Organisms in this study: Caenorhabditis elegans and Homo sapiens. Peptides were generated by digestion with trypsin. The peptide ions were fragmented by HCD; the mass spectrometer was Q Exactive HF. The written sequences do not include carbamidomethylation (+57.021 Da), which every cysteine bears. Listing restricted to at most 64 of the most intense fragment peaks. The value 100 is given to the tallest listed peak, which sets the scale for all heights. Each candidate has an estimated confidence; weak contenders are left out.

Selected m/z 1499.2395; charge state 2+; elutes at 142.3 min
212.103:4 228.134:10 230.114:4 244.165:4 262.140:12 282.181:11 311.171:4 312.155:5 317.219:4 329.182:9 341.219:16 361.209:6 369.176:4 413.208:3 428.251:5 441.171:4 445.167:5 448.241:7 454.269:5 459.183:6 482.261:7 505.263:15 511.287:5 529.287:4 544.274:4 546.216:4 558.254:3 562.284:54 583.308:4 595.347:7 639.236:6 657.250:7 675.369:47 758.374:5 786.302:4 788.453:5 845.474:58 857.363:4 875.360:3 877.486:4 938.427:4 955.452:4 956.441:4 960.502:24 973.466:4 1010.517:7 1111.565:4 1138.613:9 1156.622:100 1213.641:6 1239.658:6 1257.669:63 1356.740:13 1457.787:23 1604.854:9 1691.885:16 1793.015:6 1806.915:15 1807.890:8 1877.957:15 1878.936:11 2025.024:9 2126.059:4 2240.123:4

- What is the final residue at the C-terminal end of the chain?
  Lysine (K)

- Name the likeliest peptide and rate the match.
  VTVQTNDNTFADSFTVTPVDGILGGSVDK
Confidence in the match: firm, 98%
Also possible: none in contention

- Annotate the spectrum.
  internal-QT-H2O	212.103
internal-VQ	228.134
internal-QT	230.114
y2	262.140
b3-H2O	282.181
internal-TVQ-H2O	311.171
internal-PVD	312.155
internal-TVQ	329.182
internal-GILG	341.219
y3	361.209
internal-PVDG	369.176
b4	428.251
internal-TNDN	445.167
y4	448.241
internal-QTND	459.183
internal-PVDGI	482.261
y5	505.263
b5-H2O	511.287
y6-H2O	544.274
y6	562.284
internal-PVDGIL	595.347
y7	675.369
b7	758.374
y8	788.453
y9	845.474
b9-H2O	955.452
b9-NH3	956.441
y10	960.502
b9	973.466
y22-H2O++	1111.565
y12-H2O	1138.613
y12	1156.622
y13-H2O	1239.658
y13	1257.669
y14	1356.740
y15	1457.787
y16	1604.854
y17	1691.885
y18	1806.915
y19	1877.957
y20	2025.024
y21	2126.059
y22	2240.123